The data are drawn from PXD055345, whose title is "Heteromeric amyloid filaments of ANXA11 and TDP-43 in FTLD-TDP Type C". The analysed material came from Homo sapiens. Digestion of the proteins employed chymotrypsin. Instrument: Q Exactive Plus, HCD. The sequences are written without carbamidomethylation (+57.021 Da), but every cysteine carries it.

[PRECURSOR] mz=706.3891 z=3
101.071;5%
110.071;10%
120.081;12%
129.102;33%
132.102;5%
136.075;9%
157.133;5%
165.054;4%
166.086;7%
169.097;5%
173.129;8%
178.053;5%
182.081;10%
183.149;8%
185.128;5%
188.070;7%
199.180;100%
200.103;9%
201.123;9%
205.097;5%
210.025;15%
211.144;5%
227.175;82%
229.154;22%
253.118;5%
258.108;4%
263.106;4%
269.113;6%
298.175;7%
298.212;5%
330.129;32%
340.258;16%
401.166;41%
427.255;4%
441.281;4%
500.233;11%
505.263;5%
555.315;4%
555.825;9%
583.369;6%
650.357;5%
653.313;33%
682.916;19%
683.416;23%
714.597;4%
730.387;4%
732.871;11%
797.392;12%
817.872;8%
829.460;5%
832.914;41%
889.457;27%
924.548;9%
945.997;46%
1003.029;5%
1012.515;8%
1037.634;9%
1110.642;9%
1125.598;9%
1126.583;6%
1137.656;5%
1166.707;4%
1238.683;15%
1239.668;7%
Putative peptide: IIIIAEGAIDRNGKPISSSY
Conf.: 90%
Mods: none | Molecular formula: C94H157N25O30 | Bonds covered: 8 of 19 | From protein: ATP-dependent 6-phosphofructokinase, liver type (PFKL, P17858) | Location: 259-278 | Organism: Homo sapiens | Peptide ends: one end was not made by the enzyme
Peaks accounted for:
  182.081 y1 +Y
  269.113 y2 +S
  653.313 y6
  732.871 y14++
  797.392 y15++ +E
  832.914 y16++ +A
  889.457 y17++ +I
  945.997 y18++ +I
  227.175 b2 +II
  340.258 b3 +I
  199.180 a2
  157.133 internal IA-CO
  173.129 internal IS-CO
  183.149 internal PI-CO
  185.128 internal IA
  201.123 internal IS
  211.144 internal PI
  258.108 internal AEG
  298.175 internal PIS
  298.212 internal IIA
  427.255 internal IIAE
  136.075 imm(Y)